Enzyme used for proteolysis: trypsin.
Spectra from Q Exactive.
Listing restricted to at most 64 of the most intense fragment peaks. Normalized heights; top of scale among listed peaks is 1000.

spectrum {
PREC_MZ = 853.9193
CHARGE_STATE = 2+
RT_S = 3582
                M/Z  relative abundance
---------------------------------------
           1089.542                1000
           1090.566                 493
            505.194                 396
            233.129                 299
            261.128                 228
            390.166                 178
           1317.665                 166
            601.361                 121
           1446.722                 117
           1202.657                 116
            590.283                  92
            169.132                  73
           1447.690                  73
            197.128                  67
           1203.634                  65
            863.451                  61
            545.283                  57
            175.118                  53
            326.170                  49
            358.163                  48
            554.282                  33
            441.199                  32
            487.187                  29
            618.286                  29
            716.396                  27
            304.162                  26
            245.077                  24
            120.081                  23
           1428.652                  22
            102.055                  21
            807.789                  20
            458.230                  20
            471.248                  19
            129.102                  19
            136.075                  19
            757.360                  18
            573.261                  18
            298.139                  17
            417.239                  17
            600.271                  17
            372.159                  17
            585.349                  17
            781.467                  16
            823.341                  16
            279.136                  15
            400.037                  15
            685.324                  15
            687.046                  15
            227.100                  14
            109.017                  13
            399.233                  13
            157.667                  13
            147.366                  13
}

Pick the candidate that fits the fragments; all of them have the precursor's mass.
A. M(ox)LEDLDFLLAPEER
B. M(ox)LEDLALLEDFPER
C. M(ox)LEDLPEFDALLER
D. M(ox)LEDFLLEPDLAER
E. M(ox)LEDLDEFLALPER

Answer: C
How many b and y ions match? 11 for A, 11 for B, 15 for C, 8 for D and 11 for E.

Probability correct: 99%
Labelled peaks: imm(E) 102.055; imm(F) 120.081; y1+ 175.118; b2-CH4SO+ 197.128; internal-PE 227.100; a2+ 233.129; internal-ED 245.077; b2+ 261.128; y2+ 304.162; b3-CH4SO+ 326.170; internal-LED 358.163; b3-H2O+ 372.159; b3+ 390.166; y3-H2O+ 399.233; y3+ 417.239; b4-CH4SO+ 441.199; b4-H2O+ 487.187; b4+ 505.194; y9++ 545.283; b5-CH4SO+ 554.282; a5+ 590.283; b5-H2O+ 600.271; y5+ 601.361; b5+ 618.286; y6+ 716.396; y7+ 863.451; y9+ 1089.542; y10+ 1202.657; y11+ 1317.665; y12+ 1446.722